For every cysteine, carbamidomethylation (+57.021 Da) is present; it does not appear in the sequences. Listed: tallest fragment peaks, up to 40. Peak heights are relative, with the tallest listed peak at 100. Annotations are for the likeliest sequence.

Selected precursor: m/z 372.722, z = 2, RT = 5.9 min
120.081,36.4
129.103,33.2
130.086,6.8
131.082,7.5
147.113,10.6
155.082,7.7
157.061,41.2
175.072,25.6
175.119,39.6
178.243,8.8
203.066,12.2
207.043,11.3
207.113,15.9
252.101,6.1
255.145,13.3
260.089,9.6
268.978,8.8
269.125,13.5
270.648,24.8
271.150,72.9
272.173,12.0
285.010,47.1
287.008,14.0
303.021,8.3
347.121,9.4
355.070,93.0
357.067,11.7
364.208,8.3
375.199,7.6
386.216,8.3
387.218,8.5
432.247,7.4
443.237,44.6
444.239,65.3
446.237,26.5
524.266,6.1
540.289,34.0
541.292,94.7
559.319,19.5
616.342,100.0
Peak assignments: 175.119 is y1; 364.208 is p-NH3^2; 375.199 is y3; 446.237 is y4; 559.319 is y5; 616.342 is y6
Sequences that fit:
1) KGLAAER	0.99
Modifications: none
Intensity explained: 20%
Bond coverage: 5 of 6
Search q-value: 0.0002
Neutral mass: 743.429 Da
Residues whose order the peaks leave open: A5-E6

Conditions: The origin of the sample is Moorella thermoacetica ATCC 39073. Conditions of this sample: strain: ATCC 39073. The peptides come from proteins digested with trypsin. Note that the data were acquired on Orbitrap Fusion Lumos with HCD fragmentation.